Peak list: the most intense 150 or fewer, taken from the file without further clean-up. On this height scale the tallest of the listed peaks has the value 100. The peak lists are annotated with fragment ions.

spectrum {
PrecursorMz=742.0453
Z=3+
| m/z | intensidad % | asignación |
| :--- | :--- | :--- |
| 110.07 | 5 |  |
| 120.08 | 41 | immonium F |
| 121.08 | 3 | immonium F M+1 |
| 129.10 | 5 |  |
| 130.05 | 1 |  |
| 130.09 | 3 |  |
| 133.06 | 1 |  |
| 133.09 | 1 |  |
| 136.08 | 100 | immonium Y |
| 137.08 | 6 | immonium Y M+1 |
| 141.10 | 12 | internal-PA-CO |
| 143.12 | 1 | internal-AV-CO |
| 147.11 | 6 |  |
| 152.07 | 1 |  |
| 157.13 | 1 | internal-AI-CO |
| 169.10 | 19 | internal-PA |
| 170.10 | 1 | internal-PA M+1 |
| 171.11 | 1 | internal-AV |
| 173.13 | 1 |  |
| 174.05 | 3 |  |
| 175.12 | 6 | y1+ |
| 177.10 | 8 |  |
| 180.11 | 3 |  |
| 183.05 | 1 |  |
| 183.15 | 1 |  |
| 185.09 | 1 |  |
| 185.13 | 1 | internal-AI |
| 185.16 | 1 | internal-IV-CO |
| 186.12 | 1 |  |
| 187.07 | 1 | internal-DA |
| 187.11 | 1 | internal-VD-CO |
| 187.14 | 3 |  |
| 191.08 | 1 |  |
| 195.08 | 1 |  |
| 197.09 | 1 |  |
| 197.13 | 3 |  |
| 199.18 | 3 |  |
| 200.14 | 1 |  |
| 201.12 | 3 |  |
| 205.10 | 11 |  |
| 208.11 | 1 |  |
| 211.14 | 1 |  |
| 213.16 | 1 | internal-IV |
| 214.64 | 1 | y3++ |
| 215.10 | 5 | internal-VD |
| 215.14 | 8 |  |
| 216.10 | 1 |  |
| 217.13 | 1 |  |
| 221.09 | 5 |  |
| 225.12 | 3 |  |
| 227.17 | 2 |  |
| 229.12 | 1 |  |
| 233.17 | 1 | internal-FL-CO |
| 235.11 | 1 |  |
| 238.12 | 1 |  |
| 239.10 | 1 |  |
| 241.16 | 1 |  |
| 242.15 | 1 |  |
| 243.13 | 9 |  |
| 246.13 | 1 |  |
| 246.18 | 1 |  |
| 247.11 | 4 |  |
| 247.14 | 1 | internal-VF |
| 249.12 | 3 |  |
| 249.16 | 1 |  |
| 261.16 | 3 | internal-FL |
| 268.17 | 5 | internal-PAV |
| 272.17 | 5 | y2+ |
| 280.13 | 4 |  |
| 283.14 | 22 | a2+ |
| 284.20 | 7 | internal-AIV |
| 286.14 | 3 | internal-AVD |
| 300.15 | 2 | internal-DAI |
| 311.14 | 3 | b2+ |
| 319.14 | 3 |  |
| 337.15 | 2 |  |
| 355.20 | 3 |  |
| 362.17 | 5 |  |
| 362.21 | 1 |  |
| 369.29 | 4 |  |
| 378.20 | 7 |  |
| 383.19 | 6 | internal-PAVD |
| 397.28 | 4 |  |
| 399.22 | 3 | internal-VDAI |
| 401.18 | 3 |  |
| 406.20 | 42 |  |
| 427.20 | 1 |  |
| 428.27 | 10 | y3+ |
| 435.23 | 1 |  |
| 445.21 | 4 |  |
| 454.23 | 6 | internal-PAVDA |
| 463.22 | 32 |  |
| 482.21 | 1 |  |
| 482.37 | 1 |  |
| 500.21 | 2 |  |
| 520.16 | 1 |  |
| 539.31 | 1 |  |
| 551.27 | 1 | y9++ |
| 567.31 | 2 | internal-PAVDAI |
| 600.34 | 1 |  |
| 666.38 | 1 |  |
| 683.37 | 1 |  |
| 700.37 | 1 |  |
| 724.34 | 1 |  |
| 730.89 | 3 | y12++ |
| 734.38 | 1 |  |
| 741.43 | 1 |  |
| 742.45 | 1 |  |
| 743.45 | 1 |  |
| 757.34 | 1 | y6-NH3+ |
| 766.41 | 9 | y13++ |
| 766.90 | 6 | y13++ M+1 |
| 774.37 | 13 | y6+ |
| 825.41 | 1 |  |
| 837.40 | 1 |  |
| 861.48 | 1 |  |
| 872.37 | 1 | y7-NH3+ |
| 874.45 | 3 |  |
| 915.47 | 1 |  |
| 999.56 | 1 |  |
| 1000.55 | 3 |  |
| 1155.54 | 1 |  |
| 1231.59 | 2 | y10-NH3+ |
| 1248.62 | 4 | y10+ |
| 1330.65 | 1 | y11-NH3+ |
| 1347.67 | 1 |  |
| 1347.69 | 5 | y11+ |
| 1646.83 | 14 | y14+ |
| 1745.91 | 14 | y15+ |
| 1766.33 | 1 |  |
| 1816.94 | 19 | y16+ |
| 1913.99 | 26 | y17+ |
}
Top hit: YFPAVDAIVFLVDAC[+57.0215]DRPR
Assignment confidence: firm
PTMs: carbamidomethylation on C15 | Monoisotopic mass: 2223.1147 Da | Intensity explained: 61% | Bonds covered: 13 of 18 | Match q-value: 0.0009 | Source protein: small monomeric GTPase (LOC118268202, A0A2H1WAN2) | Cleavage: one end was not made by the enzyme | Stretches of unproven order: Y1-F2, L11-D13, A14-D16

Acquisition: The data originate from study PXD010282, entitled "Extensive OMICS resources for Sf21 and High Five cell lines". Species listed for the study: Spodoptera frugiperda and Trichoplusia ni. The sample: strain: Sf21; material: cells; extract: tryptic peptides, high pH reversed-phase prefractionated; method: MaxQuant Andromeda peak list, HCD FTMS. The sample was digested using trypsin. Fragment peaks have been charge-reduced to 1+ wherever their charge could be determined.